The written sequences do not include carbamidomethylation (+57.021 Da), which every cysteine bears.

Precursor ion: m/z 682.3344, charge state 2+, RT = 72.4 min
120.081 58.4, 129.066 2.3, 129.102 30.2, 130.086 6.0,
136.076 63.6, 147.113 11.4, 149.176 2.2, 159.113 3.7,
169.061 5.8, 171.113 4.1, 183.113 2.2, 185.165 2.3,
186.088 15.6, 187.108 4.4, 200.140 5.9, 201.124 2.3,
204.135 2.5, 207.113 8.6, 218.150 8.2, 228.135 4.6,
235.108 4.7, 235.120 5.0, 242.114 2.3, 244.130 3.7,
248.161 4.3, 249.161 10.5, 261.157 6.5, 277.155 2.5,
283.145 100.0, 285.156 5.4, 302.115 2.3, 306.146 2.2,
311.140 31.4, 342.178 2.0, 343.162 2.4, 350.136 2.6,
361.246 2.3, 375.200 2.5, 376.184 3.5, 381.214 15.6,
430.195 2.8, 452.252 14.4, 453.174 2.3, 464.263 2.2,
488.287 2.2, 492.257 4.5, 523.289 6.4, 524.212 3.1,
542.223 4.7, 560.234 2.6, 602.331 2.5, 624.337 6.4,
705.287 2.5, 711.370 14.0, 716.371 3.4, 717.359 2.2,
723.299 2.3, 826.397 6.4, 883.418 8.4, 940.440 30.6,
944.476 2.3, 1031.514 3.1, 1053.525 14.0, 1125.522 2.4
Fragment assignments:
- y1 +K, 147.113
- y2 +A, 218.150
- y3 +Y, 381.214
- y4 +A, 452.252
- y5 +A, 523.289
- y6 +T, 624.337
- y7 +S, 711.370
- y8 +N(+0.98), 826.397
- y9 +G, 883.418
- y10 +G, 940.440
- y11 +L, 1053.525
- b2 +FY, 311.140
- y1-H2O, 129.102
- y1-NH3, 130.086
- y2-H2O, 200.140
- y2-NH3, 201.124
- b7-NH3, 723.299
- a2, 283.145
- int(LG), 171.113
- int(AY-CO), 207.113
- int(LGG), 228.135
- int(AY), 235.108
- int(TAA), 244.130
- int(YL-CO), 249.161
- int(YL), 277.155
- int(AAY), 306.146
- int(LGGN(+0.98)), 343.162
- immonium F, 120.081
- immonium Y, 136.076
Peptide candidates:
#1 FYLGGN(+0.98)STAAYAK (99%)
Cleavages seen: 11 of 12; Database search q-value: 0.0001; Organism: Fusobacterium nucleatum; Measured neutral mass: 1362.654 Da; Residues whose order the peaks leave open: F1-Y2

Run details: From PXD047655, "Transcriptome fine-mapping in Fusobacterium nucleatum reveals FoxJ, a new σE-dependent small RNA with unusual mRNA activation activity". Organism of origin: Fusobacterium nucleatum subsp. nucleatum ATCC 23726. The sample: strain: ATCC 23726; material: cells; genome: NZ_CP028109.1. Digested with trypsin. Instrument: Orbitrap Fusion (fragmentation by HCD).